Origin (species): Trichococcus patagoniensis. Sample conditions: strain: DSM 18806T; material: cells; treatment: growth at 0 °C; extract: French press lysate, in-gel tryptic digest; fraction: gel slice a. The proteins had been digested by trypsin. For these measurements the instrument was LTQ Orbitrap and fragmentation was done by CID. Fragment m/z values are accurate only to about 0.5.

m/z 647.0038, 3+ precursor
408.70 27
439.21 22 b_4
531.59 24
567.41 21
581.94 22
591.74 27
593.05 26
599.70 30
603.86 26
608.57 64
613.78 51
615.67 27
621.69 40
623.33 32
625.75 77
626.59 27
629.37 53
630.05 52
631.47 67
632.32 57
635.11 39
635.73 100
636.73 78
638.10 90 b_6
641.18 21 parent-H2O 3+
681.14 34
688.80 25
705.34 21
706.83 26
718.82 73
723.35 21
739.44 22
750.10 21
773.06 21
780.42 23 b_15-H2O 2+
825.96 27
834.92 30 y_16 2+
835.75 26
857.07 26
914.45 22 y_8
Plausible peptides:
#1 NRPAQATSQAGQNRPNTK	99%
Precursor error: +6.0 ppm | Explained intensity: 14% | Cleavages seen: 4 of 17 | From protein: Translation initiation factor IF-2 (infB, A0A2T5IKA0) | Residues: 130-147 | Stretches of unproven order: N1-R2, P3-A4, Q5-A6, T7-A10, G11-K18